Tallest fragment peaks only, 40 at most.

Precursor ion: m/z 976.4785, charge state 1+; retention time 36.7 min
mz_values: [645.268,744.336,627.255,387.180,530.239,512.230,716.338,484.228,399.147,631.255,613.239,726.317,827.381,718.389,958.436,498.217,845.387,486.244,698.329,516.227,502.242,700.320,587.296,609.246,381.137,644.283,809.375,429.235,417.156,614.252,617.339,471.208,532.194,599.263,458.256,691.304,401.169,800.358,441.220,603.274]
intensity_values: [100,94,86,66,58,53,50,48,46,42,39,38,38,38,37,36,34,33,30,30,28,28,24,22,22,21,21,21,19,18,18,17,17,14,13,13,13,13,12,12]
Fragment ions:
617.339 y6
718.389 y7
417.156 b4
530.239 b5
645.268 b6
744.336 b7
845.387 b8
429.235 y4-H2O
399.147 b4-H2O
512.230 b5-H2O
627.255 b6-H2O
726.317 b7-H2O
827.381 b8-H2O
502.242 a5
716.338 a7
958.436 p-H2O
387.180 int TGID
Proposed sequence: EETGIDVTL (very strong, 99%)
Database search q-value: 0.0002
Residues whose order the peaks leave open: none

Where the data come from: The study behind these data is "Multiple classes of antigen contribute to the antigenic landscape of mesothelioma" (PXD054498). Taxon: Homo sapiens. The sample: material: pleural effusion cells; clinical group: epithelioid malignant pleural mesothelioma; extract: HLA class I peptides (W6/32 immunoprecipitation). The peptides were measured without protease digestion. The instrument used was Bruker Daltonics timsTOF series.